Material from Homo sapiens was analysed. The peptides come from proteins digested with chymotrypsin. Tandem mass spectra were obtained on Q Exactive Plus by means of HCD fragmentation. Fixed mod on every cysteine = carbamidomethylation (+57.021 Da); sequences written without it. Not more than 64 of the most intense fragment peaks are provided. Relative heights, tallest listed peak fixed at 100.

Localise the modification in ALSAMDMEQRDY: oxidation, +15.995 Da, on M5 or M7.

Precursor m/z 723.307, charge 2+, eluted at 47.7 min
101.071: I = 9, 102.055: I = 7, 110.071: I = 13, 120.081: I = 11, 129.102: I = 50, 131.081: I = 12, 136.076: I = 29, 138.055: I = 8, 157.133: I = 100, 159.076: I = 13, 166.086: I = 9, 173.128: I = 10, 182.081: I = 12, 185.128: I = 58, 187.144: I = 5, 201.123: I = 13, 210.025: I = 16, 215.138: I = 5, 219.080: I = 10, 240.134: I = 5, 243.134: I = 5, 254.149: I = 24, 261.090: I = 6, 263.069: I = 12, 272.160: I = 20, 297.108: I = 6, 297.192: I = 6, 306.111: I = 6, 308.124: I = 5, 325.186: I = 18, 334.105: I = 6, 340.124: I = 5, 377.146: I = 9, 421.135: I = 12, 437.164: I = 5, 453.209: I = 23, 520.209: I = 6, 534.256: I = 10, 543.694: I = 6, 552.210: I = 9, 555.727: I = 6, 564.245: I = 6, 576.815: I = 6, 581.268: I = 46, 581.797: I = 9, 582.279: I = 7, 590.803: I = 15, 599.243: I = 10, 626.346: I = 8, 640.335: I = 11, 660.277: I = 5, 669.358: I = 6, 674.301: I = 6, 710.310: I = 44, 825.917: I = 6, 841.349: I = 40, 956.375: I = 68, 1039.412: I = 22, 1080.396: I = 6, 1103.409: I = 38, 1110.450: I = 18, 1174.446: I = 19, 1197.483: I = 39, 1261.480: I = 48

Take y6 at 841.349 and y7 at 956.375: this evidence fits M5 and not M7. The modification is on M5: ALSAM(ox)DMEQRDY.

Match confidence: very strong
Explained peaks: 101.071 immonium Q; 102.055 immonium E; 131.081 internal-SA-CO; 136.076 immonium Y; 157.133 a2; 159.076 internal-SA; 173.128 internal-LS-CO; 182.081 y1; 185.128 b2; 201.123 internal-LS; 219.080 internal-AM(ox); 254.149 b3-H2O; 261.090 internal-ME; 263.069 internal-M(ox)D; 272.160 b3; 297.108 y2; 306.111 internal-SAM(ox); 325.186 b4-H2O; 334.105 internal-AM(ox)D; 421.135 internal-SAM(ox)D; 453.209 y3; 520.209 y8-CH4SO(2+); 543.694 y8-NH3(2+); 552.210 y8(2+); 564.245 y4-NH3; 581.268 y4; 710.310 y5; 841.349 y6; 956.375 y7; 1039.412 y8-CH4SO; 1103.409 y8; 1110.450 y9-CH4SO; 1174.446 y9; 1197.483 y10-CH4SO; 1261.480 y10